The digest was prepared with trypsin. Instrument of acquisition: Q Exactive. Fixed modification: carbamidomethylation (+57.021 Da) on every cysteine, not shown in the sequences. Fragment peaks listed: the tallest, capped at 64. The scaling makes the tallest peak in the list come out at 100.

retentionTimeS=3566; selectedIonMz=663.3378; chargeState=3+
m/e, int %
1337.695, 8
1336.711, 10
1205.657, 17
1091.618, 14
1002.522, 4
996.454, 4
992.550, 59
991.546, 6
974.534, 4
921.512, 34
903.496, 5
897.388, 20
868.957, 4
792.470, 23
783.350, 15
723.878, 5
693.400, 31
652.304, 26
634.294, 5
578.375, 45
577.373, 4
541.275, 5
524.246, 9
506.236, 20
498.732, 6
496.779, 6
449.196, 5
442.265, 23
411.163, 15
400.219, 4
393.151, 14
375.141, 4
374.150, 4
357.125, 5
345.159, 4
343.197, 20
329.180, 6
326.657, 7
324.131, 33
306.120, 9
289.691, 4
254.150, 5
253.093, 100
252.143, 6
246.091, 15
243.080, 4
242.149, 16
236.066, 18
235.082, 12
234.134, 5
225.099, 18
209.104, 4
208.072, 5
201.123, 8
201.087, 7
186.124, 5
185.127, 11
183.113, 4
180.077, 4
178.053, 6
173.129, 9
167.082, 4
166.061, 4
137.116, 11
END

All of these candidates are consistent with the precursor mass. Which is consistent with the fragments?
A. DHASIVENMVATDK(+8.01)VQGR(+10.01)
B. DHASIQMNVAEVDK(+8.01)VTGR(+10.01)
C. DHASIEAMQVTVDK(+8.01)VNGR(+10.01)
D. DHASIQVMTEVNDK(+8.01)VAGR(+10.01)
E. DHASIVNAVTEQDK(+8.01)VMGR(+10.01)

Option B: DHASIQMNVAEVDK(+8.01)VTGR(+10.01).

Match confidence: confident, 99%
Identified fragments:
185.127 y1
242.149 y2
343.197 y3
442.265 y4
578.375 y5
289.691 y5^2+
693.400 y6
792.470 y7
921.512 y8
992.550 y9
496.779 y9^2+
1091.618 y10
1205.657 y11
1336.711 y12
253.093 b2
324.131 b3
411.163 b4
524.246 b5
652.304 b6
326.657 b6^2+
783.350 b7
897.388 b8
449.196 b8^2+
996.454 b9
498.732 b9^2+
903.496 y8-18
974.534 y9-18
723.878 y13-18^2+
235.082 b2-18
306.120 b3-18
393.151 b4-18
506.236 b5-18
634.294 b6-18
225.099 a2
173.129 internal-SI-28
183.113 internal-SI-18
201.087 internal-AE
201.123 internal-SI
209.104 internal-HA
246.091 internal-MN
252.143 internal-DK(+8.01)
329.180 internal-SIQ
345.159 internal-MNV
374.150 internal-QMN
400.219 internal-ASIQ